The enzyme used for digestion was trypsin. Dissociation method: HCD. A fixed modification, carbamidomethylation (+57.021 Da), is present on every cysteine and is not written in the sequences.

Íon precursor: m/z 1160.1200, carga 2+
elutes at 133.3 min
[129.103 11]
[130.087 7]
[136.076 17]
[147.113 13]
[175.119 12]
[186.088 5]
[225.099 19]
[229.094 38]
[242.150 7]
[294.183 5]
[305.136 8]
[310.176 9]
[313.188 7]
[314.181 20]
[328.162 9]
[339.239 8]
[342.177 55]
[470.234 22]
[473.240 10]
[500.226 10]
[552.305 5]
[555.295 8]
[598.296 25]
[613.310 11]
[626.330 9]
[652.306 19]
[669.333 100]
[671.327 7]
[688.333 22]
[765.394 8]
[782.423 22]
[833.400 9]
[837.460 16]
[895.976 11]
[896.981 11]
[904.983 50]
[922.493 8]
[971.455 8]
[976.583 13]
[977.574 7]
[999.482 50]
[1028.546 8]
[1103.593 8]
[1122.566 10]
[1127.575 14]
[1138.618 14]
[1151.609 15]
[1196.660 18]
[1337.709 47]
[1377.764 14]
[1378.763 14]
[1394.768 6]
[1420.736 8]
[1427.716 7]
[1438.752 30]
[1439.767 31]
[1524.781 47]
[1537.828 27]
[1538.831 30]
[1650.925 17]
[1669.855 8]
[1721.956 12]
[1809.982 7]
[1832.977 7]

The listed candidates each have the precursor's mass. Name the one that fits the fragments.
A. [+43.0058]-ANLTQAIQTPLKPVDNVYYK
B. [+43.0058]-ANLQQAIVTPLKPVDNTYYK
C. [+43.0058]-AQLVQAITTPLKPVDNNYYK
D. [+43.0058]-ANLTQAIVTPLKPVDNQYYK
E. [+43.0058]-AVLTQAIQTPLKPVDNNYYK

The answer is [+43.0058]-ANLQQAIVTPLKPVDNTYYK, option B. Matching the b and y ions to the spectrum gives 5 for A, 17 for B, 3 for C, 5 for D and 3 for E.

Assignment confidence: very high
Peak labels:
- y1-H2O, 129.103
- y1-NH3, 130.087
- immonium Y, 136.076
- y1, 147.113
- b2, 229.094
- int(LQ), 242.150
- y2, 310.176
- int(QAI), 313.188
- a3, 314.181
- int(QQA), 328.162
- int(PLK), 339.239
- b3, 342.177
- b4, 470.234
- y3, 473.240
- b5, 598.296
- b6-NH3, 652.306
- b6, 669.333
- y5, 688.333
- b7-NH3, 765.394
- b7, 782.423
- y8, 999.482
- y9, 1127.575
- p-NH3^2+, 1151.609
- y11, 1337.709
- y12-H2O, 1420.736
- y12, 1438.752
- y12 M+1, 1439.767
- y13, 1537.828
- y13 M+1, 1538.831
- y14, 1650.925
- y15, 1721.956
- y16-NH3, 1832.977